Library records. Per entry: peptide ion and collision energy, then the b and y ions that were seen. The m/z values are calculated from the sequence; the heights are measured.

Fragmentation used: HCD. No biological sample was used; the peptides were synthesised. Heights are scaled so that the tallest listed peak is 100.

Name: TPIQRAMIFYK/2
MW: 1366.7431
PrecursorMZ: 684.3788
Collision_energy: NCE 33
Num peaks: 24
147.113 97 y1
199.108 14 b2
310.176 100 y2
312.192 6 b3
334.198 4 b6 2+
399.718 17 b7 2+
440.250 3 b4
456.260 33 b8 2+
457.245 42 y3
529.794 13 b9 2+
570.329 8 y4
585.329 6 y9 2+
596.352 9 b5
611.326 2 b10 2+
633.855 34 y10 2+
667.389 12 b6
772.406 5 y6
798.429 28 b7
911.513 68 b8
928.507 7 y7
1056.566 13 y8
1058.582 79 b9
1169.650 10 y9
1221.645 29 b10

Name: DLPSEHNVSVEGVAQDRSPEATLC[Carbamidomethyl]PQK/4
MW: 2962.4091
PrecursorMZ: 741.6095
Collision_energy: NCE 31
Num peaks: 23
147.113 47 y1
229.118 45 b2
340.156 7 b6 2+
372.224 78 y3
490.228 28 b9 2+
532.255 17 y4
629.307 13 y17 3+
632.794 12 b12 2+
643.830 15 y11 2+
645.339 19 y5
701.343 27 y12 2+
724.364 40 y20 3+
765.372 42 y13 2+
800.891 92 y14 2+
817.424 12 y7
850.425 37 y15 2+
878.936 93 y16 2+
892.416 22 b8
912.440 100 y25 3+
943.457 60 y17 2+
979.448 33 b9
992.991 20 y18 2+
1036.507 39 y19 2+

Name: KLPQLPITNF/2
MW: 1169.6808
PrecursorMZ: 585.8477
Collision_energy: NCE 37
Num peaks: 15
166.086 64 y1
242.186 21 b2
280.129 34 y2
290.694 4 b5 2+
381.177 17 y3
446.287 2 b8 2+
467.298 28 b4
580.382 100 b5
591.314 35 y5
677.434 16 b6
704.398 5 y6
790.519 34 b7
891.566 13 b8
929.509 3 y8
1005.609 7 b9